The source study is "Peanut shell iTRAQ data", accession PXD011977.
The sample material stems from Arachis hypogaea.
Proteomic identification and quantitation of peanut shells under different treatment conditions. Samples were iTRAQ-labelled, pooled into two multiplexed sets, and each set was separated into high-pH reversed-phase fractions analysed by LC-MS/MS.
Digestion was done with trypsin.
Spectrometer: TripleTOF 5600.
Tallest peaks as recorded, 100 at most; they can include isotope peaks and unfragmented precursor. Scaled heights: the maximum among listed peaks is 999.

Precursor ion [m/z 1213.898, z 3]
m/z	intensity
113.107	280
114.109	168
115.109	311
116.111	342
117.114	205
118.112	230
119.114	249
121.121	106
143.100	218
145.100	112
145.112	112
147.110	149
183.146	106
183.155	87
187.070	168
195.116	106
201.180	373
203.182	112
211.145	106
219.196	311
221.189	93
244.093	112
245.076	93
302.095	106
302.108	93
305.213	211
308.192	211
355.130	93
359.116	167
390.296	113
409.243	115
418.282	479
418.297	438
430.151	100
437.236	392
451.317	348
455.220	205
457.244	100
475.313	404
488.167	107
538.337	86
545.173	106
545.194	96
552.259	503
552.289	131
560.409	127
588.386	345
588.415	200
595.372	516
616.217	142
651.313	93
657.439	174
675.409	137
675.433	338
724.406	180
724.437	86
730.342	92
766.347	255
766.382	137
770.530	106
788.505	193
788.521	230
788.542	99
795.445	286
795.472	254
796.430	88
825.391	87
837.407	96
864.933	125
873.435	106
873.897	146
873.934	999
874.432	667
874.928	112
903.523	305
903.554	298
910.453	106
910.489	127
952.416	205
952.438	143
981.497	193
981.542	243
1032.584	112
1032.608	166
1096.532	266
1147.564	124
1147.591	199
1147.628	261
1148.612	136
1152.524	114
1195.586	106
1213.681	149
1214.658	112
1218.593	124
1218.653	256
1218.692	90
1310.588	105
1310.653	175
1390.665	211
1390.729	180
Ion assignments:
451.317 y1 +K(itraq8)
595.372 y3 +GS
724.406 y4 +E
795.445 y5 +A
910.489 y6 +D
981.497 y7 +A
1096.532 y8 +D
1195.586 y9 +V
1310.653 y10 +D
873.934 y14(2+)
418.297 b1 +(itraq8)-L
475.313 b2 +G
675.433 b4 +LS
788.521 b5 +I
903.554 b6 +D
1032.584 b7 +E
1147.628 b8 +D
1218.653 b9 +A
864.933 y14-18(2+)
390.296 a1
560.409 a3
244.093 int DAG
359.116 int DAGD
437.236 int PPLE
305.213 intact tag
113.107 reporter
114.109 reporter
115.109 reporter
116.111 reporter
117.114 reporter
118.112 reporter
119.114 reporter
121.121 reporter
874.432 y14(2+) iso1
874.928 y14(2+) iso2
Assignment: (itraq8)-LGLSIDEDAGDADADMPPLEDVDADAEGSK(itraq8)
Probability correct: 99%
Monoisotopic mass: 3638.7243 Da
Explained intensity: 48%
Bonds covered: 18 of 29
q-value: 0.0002
Order not shown by the fragments: L3-S4, G10-M16, P17-E20, G28-S29